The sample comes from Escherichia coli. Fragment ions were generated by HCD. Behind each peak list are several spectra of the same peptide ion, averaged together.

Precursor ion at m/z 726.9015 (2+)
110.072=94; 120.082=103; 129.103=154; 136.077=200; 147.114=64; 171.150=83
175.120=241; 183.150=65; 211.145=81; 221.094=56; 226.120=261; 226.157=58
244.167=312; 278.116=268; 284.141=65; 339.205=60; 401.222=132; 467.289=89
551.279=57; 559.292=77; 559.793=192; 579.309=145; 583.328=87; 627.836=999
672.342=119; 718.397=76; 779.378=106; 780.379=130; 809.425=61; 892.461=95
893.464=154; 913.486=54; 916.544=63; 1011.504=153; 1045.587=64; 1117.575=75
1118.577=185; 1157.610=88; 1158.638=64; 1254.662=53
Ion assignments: 175.12 y1 +R, 467.29 y8^2, 278.12 b2 +YN, 916.54 y8-NH3, 1045.59 y9-NH3, 1158.64 y10-NH3, 718.40 precursor-NH3^2, 120.08 immonium F, 136.08 immonium Y
Call: YNIETFLAAVRR (90%)
Theoretical neutral mass: 1451.7885 Da
Explained intensity: 21%
Backbone bonds with an ion: 3 of 11
Source protein: Dual-specificity RNA methyltransferase RlmN (rlmN, P36979)
Species: Escherichia coli